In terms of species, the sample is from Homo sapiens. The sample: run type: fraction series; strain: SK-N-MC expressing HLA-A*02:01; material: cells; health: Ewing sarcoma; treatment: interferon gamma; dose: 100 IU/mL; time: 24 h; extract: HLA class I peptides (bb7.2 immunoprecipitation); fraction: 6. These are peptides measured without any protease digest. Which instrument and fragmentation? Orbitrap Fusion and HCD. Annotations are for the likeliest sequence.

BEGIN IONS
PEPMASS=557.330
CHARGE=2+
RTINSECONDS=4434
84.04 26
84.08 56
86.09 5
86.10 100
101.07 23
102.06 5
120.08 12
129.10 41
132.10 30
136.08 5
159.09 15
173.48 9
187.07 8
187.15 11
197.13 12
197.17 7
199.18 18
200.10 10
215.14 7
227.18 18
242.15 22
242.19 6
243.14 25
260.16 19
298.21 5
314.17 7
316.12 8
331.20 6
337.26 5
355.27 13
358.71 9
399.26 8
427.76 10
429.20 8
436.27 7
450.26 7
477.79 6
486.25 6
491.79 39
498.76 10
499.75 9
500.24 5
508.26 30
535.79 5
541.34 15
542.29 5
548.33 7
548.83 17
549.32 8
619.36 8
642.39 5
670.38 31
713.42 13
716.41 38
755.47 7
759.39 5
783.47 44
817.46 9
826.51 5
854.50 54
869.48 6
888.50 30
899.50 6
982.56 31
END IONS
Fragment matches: 132.10 = y1 +L, 260.16 = y2 +Q, 331.20 = y3 +A, 759.39 = y7, 242.19 = b2 +KL, 355.27 = b3 +I, 541.34 = b5 +GE, 670.38 = b6 +E, 783.47 = b7 +L, 854.50 = b8 +A, 427.76 = b8++, 982.56 = b9 +Q, 491.79 = b9++, 242.15 = y2-H2O, 243.14 = y2-NH3, 314.17 = y3-NH3, 337.26 = b3-H2O, 642.39 = a6, 755.47 = a7, 826.51 = a8, 548.33 = precursor-H2O++, 187.07 = int(GE), 199.18 = int(LI-CO), 200.10 = int(AQ), 227.18 = int(LI), 316.12 = int(GEE), 429.20 = int(IGEE), 84.04 = Imm-E-H2O, 84.08 = Imm-K-NH3, 86.10 = Imm-L/I, 101.07 = Imm-Q, 102.06 = Imm-E
Peptide call: KLIGEELAQL
Confidence: near certain
Modifications: none
Source protein: Ataxin-3 (ATXN3, P54252)
Protein's organism: Homo sapiens